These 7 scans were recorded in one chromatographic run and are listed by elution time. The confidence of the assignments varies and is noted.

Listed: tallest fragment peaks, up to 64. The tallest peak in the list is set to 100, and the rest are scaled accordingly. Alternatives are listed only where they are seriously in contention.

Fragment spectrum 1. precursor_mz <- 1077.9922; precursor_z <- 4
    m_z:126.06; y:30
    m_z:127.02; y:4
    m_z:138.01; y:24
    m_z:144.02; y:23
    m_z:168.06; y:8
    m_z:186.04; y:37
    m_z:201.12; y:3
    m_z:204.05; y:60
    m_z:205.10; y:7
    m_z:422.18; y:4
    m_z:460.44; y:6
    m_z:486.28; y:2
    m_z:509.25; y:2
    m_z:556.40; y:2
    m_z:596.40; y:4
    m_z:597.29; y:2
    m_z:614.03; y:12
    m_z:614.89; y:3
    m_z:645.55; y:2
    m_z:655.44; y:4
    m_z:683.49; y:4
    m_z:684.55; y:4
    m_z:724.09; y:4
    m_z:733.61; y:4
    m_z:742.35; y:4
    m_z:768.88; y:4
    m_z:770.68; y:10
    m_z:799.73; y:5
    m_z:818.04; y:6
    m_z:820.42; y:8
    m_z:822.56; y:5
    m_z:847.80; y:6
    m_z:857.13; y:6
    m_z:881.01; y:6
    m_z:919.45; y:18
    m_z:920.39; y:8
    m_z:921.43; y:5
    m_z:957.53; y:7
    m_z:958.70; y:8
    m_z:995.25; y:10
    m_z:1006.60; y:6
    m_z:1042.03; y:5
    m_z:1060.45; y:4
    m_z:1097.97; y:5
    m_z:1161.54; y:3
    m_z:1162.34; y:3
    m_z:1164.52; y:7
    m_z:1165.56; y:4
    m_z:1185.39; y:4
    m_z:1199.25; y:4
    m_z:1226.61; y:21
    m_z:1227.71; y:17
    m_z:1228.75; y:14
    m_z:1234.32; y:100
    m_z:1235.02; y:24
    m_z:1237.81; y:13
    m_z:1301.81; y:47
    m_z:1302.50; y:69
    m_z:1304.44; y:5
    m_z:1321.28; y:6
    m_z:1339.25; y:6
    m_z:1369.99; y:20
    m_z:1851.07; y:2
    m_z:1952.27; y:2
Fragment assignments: no assignments
Top hit: not identified

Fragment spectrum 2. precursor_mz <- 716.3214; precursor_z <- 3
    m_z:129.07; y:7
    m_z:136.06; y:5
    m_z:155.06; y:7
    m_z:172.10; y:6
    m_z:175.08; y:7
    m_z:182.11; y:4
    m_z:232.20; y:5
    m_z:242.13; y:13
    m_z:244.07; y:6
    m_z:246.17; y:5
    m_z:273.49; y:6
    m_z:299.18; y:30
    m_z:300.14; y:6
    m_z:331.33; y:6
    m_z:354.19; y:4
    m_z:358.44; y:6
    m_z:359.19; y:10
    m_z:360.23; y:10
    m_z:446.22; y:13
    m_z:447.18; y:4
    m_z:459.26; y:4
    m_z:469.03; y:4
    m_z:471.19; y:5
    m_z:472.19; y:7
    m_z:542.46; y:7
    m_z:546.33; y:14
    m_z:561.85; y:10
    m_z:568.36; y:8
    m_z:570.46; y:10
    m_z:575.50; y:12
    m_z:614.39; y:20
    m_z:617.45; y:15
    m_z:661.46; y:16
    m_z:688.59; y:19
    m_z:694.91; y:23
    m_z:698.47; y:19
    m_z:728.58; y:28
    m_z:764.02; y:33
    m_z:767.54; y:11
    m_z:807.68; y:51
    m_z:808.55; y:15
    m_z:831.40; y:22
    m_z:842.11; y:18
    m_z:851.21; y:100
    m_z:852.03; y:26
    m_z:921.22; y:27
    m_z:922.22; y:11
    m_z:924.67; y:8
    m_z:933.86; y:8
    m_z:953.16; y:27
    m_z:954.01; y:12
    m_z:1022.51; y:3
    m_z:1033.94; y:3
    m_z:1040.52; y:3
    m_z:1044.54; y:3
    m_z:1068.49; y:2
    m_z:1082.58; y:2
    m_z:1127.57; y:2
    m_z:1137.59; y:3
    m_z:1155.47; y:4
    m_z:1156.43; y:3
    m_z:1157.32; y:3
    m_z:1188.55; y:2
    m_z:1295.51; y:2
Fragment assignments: no assignments
Top hit: unknown

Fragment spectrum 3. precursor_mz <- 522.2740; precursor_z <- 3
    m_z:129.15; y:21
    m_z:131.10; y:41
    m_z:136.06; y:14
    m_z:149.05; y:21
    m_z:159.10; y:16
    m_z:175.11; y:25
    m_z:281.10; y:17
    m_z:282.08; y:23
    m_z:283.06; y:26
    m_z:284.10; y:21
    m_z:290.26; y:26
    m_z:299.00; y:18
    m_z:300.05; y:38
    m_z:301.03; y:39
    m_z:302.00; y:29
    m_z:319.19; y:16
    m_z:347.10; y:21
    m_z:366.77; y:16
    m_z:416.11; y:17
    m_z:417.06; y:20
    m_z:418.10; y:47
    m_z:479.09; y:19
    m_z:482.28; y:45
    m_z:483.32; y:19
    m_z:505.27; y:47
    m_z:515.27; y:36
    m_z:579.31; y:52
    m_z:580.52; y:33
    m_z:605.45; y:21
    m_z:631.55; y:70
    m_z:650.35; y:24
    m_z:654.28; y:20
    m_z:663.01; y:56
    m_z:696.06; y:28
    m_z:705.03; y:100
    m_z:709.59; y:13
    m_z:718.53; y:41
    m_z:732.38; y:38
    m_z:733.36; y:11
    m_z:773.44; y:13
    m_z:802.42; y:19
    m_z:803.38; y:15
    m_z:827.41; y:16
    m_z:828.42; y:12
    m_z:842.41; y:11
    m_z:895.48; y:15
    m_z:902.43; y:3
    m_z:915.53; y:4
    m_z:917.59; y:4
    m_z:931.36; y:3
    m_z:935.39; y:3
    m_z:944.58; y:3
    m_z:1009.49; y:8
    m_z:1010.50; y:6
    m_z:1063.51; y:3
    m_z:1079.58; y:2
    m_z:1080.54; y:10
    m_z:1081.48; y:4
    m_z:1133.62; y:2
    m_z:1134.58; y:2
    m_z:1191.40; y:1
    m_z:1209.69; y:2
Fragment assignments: no assignments
Top hit: no confident match

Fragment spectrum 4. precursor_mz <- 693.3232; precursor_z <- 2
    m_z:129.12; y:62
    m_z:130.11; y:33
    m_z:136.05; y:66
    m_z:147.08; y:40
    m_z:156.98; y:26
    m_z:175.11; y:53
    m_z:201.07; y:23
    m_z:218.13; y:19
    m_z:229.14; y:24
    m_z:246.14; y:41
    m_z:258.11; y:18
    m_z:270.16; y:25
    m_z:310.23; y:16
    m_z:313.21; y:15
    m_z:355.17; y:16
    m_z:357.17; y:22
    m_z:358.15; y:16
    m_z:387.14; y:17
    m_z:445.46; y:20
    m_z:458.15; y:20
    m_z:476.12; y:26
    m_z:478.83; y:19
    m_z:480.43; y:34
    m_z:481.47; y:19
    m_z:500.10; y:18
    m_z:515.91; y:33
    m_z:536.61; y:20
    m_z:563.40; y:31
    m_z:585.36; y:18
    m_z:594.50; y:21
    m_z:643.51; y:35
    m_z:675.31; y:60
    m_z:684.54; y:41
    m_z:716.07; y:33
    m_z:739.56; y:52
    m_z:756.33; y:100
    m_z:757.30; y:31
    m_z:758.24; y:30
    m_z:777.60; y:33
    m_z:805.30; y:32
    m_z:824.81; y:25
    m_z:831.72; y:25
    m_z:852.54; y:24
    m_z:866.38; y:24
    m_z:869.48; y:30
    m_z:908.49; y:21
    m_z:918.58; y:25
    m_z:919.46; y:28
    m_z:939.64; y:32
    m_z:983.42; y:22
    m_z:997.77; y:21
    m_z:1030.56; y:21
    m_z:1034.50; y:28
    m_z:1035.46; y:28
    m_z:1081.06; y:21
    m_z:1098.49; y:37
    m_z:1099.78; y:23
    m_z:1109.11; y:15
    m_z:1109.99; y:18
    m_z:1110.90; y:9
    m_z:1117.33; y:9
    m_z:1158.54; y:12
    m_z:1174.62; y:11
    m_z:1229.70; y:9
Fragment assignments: {"136.05": "Imm-Y", "147.08": "a2", "156.98": "b2-H2O", "175.11": "y1 or b2", "229.14": "y2-NH3", "246.14": "y2", "270.16": "b3-H2O", "480.43": "y4", "500.10": "b5-NH3", "684.54": "parent-H2O^2", "756.33": "y6", "757.30": "y6 iso1", "869.48": "y7", "983.42": "y8", "1098.49": "y9"}
Top hit: SSLDNIEM[Oxidation]AYAR
Probability correct: 95%

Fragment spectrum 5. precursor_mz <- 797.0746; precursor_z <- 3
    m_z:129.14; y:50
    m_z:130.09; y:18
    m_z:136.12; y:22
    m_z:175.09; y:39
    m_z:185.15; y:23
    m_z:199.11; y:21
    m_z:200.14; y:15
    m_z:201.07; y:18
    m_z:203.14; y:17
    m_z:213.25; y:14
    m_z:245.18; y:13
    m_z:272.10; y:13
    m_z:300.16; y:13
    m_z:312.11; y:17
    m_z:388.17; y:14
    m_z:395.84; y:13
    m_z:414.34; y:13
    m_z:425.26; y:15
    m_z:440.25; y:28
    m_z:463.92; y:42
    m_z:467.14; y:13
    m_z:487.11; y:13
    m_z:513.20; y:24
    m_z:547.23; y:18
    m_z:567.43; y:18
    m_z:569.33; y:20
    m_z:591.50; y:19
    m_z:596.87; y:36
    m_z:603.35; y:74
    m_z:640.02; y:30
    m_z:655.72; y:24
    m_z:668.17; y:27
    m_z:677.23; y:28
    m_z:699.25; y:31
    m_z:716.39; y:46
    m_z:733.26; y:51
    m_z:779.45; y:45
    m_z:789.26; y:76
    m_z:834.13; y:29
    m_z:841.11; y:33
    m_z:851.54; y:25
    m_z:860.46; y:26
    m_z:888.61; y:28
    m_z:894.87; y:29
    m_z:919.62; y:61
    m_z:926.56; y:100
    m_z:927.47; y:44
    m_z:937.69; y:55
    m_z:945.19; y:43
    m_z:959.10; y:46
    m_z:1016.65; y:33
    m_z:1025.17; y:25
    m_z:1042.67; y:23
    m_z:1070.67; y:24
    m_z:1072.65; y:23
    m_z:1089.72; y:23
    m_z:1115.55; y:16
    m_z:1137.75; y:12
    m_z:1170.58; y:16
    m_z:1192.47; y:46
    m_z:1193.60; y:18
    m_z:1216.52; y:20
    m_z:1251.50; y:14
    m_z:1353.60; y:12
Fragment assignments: {"136.12": "Imm-Y", "175.09": "y1", "185.15": "a2", "213.25": "b2", "312.11": "y2", "388.17": "b7^2", "440.25": "y3", "463.92": "y7^2", "603.35": "y4", "716.39": "y5", "926.56": "y7", "927.47": "y7 iso1", "1025.17": "y17^2", "1170.58": "y9"}
Top hit: IVKGYTLADEEEDPLIYQHR
Probability correct: 99%

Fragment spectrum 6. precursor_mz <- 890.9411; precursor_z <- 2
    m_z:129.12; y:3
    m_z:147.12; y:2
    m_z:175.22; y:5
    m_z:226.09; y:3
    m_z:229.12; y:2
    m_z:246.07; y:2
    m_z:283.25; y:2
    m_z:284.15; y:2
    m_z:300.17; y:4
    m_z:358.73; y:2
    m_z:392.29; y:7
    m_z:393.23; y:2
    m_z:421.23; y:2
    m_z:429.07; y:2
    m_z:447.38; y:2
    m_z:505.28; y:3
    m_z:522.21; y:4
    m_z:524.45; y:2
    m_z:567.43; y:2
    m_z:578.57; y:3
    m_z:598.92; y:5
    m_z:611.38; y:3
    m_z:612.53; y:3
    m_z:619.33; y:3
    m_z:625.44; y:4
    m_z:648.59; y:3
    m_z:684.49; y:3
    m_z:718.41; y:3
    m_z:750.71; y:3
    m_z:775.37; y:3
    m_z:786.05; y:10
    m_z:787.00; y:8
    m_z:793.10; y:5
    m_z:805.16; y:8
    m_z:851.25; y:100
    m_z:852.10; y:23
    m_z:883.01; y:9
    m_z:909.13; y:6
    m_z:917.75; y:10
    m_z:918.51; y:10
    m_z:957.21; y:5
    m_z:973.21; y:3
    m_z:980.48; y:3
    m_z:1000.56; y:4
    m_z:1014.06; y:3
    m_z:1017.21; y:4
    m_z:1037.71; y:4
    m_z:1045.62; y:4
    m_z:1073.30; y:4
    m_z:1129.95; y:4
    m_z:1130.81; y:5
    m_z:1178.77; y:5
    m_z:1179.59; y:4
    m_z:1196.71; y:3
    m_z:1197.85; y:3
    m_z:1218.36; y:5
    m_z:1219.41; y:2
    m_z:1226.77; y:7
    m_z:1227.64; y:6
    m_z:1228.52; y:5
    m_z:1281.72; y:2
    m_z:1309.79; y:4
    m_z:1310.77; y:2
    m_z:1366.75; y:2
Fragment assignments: no assignments
Top hit: not identified

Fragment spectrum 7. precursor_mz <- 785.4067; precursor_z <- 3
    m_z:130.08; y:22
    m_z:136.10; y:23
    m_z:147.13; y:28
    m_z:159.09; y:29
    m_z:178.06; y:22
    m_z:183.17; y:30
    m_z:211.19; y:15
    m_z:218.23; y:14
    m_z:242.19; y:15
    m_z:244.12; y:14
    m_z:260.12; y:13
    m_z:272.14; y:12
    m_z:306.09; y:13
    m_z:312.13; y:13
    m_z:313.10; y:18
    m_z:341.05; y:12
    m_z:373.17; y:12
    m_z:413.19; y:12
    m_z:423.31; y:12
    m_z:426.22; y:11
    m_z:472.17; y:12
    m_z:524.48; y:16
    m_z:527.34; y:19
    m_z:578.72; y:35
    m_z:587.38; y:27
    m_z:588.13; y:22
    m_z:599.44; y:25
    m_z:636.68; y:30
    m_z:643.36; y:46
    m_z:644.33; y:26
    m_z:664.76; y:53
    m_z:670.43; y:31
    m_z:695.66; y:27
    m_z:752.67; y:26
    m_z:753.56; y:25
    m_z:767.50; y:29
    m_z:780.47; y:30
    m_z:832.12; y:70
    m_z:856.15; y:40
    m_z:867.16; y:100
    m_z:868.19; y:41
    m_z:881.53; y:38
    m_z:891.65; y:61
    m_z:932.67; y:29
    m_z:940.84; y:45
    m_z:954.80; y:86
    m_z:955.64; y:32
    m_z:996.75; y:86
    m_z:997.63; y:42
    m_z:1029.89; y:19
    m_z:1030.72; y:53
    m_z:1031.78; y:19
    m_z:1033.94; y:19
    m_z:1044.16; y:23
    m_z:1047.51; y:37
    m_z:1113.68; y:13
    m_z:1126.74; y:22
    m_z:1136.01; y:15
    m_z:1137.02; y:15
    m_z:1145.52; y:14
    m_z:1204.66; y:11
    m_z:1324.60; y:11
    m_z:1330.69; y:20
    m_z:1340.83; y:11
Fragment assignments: no assignments
Top hit: unidentified

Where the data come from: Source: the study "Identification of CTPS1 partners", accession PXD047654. The sample is from Homo sapiens. Recorded for this sample: strain: HEK293T; material: cells; extract: GFP-Trap immunoprecipitate, on-bead tryptic digest. The sample was digested using trypsin. The mass spectrometer used was Orbitrap Fusion, with HCD as the fragmentation method. Low-resolution MS/MS; allow 0.5 m/z on fragment masses.